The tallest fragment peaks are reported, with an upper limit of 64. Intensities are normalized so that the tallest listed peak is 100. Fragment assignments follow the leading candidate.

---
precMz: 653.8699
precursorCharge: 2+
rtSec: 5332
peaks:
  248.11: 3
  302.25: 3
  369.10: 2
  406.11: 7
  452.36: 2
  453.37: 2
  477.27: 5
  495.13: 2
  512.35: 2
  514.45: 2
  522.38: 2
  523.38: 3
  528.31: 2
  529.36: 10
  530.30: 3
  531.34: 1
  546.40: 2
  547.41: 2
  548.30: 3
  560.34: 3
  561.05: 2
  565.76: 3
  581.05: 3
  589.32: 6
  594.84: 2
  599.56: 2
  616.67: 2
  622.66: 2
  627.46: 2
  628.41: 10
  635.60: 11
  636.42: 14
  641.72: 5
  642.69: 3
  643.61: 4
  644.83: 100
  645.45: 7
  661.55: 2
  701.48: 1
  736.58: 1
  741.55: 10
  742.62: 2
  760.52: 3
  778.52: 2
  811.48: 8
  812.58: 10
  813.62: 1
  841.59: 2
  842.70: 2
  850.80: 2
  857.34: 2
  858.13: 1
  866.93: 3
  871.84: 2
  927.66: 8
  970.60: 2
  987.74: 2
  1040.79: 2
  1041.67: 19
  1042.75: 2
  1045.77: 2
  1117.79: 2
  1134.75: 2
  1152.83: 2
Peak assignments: 302.25 (y2 +FK[Label:13C(6)15N(2)]), 529.36 (y4 +NL), 628.41 (y5 +V), 741.55 (y6 +L), 812.58 (y7 +A), 927.66 (y8 +D), 1041.67 (y9 +N), 778.52 (b7), 477.27 (b4-H2O), 548.30 (b5-H2O), 760.52 (b7-H2O), 644.83 (p-H2O²⁺), 530.30 (y4 M+1), 742.62 (y6 M+1), 813.62 (y7 M+1), 1042.75 (y9 M+1)
Top candidate: EK[Label:13C(6)15N(2)]NDALVNLFK[Label:13C(6)15N(2)], 99%
Mods: a heavy SILAC label on K2 and a heavy SILAC label on K11 | Molecular formula: C46[13C]12H95N11[15N]4O18 | Theoretical neutral mass: 1305.7263 Da | Mass error: -0.8 ppm | Matched intensity: 57% | Bonds covered: 7 of 10 | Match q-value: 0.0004 | Measured neutral mass: 1305.725 Da

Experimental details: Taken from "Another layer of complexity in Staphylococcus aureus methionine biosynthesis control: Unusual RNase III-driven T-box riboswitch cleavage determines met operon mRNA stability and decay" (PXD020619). The specimen is from Staphylococcus aureus subsp. aureus str. Newman. Proteolysis was carried out with trypsin. Fragmentation mode: CID. Fragments were measured at unit resolution, so match them within 0.5 m/z.